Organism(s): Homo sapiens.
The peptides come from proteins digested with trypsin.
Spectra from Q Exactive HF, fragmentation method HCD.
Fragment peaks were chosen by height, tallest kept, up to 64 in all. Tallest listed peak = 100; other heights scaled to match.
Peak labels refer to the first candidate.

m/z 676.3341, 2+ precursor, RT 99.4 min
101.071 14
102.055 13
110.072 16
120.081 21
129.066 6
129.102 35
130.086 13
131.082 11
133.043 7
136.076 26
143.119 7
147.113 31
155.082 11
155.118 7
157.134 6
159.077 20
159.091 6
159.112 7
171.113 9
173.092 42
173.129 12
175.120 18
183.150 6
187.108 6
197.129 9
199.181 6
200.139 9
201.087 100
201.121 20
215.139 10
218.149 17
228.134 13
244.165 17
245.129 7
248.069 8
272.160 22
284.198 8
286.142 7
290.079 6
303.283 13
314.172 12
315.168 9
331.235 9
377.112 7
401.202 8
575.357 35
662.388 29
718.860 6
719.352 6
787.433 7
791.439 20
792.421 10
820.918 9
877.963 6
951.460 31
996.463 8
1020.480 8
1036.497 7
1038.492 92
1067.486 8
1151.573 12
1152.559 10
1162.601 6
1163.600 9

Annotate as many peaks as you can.
  147.113 y1 +K
  218.149 y2 +A
  331.235 y3 +L
  575.357 y5 +PF
  662.388 y6 +S
  791.439 y7 +E
  951.460 y8 +C[Carbamidomethyl]
  1038.492 y9 +S
  1151.573 y10 +I
  201.087 b2 +AE
  314.172 b3 +I
  401.202 b4 +S
  129.102 y1-H2O
  130.086 y1-NH3
  200.139 y2-H2O
  201.121 y2-NH3
  1020.480 y9-H2O
  173.092 a2
  245.129 int(PF)
  248.069 int(SC[Carbamidomethyl])
  290.079 int(C[Carbamidomethyl]E)
  377.112 int(SC[Carbamidomethyl]E)
  102.055 E immonium
  120.081 F immonium
  133.043 C(cam) immonium

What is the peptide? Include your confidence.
{"AEISC[Carbamidomethyl]ESPFLAK": "near certain, 99%"}